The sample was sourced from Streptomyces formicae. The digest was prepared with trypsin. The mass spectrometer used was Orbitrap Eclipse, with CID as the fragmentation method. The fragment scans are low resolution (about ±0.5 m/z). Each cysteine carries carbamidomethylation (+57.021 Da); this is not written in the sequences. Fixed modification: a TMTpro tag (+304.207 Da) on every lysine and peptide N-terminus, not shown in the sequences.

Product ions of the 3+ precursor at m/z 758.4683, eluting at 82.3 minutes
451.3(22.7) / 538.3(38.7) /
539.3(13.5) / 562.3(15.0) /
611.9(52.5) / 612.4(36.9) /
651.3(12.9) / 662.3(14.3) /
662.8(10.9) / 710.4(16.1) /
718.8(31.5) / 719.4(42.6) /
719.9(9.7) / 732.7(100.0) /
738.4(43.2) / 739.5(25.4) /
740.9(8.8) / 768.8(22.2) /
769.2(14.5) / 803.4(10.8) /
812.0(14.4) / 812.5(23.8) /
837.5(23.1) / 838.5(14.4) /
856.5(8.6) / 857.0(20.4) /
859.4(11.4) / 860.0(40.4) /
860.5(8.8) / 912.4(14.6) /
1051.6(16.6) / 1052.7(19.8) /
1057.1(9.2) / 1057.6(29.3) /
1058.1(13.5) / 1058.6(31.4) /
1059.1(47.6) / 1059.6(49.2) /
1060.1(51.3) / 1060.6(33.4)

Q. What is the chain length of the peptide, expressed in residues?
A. Residue count: 13.

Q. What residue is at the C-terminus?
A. The residue is lysine (K).

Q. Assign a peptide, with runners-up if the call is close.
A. AADKIDTIVSLSK
Conf.: 99%

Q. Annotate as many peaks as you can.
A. [(451.3, "y1"), (538.3, "y2"), (539.3, "y2 13C"), (562.3, "b3"), (611.9, "b6^2+"), (651.3, "y3"), (662.3, "b7^2+"), (719.4, "b8^2+"), (738.4, "y4"), (739.5, "y4 13C"), (768.8, "b9^2+"), (812.0, "b10^2+"), (837.5, "y5"), (838.5, "y5 13C"), (857.0, "y10^2+"), (1051.6, "y7")]

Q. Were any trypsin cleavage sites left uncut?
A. Total missed: 1 (after K4).

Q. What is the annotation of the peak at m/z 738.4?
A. Identity of m/z 738.4: y4 - the last 4 residues (SLSK), charge 1+.